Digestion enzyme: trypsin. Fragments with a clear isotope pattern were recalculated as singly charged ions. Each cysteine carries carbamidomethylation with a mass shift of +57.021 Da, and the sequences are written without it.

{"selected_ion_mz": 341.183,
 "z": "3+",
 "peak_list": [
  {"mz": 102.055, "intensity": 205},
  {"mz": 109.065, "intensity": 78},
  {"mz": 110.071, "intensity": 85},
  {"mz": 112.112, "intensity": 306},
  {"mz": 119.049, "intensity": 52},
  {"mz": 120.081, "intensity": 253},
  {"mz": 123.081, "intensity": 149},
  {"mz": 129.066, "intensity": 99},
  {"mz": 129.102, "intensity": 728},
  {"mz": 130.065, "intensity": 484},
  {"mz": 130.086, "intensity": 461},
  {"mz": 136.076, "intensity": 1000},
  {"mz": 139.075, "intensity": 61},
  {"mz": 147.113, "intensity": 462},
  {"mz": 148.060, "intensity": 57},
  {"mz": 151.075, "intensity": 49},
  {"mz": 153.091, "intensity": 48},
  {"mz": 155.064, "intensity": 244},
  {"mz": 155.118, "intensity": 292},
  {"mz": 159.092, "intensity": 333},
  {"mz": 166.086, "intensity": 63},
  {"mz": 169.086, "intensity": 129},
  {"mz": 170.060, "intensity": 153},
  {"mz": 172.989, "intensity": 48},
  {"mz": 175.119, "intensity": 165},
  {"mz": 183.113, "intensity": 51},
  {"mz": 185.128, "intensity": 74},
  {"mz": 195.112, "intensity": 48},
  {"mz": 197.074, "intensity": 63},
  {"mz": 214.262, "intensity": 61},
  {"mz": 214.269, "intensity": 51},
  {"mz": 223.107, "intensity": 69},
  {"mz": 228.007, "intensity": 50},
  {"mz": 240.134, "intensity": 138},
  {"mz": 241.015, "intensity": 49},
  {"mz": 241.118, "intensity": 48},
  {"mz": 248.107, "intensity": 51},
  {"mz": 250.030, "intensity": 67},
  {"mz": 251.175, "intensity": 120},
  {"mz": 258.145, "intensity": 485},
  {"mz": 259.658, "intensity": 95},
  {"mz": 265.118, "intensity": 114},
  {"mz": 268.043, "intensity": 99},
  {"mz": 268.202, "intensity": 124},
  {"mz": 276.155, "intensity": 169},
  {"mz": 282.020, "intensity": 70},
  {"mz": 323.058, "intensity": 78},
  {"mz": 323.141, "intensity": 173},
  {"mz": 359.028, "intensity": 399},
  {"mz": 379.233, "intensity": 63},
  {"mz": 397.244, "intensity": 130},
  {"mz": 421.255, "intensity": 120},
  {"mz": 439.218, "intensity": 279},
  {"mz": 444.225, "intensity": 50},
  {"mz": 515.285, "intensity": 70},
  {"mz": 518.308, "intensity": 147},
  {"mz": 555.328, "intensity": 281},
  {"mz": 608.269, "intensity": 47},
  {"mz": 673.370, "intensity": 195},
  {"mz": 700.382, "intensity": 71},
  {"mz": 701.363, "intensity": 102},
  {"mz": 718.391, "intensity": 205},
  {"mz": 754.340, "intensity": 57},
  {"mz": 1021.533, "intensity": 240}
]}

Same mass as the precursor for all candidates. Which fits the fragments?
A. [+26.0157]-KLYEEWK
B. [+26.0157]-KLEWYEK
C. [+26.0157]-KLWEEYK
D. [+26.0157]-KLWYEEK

Answer: B, [+26.0157]-KLEWYEK. The b and y ion matches total 4 for A, 7 for B, 5 for C and 5 for D.

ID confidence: highly likely, 85%
Identified fragments:
- imm(E), 102.055
- y1-H2O, 129.102
- y1-NH3, 130.086
- imm(Y), 136.076
- y1, 147.113
- b1, 155.118
- imm(W), 159.092
- b2-NH3, 251.175
- y2-H2O, 258.145
- b2, 268.202
- y2, 276.155
- b3-H2O, 379.233
- b3, 397.244
- y3, 439.218
- y4-NH3, 608.269
- y5, 754.340
- precursor, 1021.533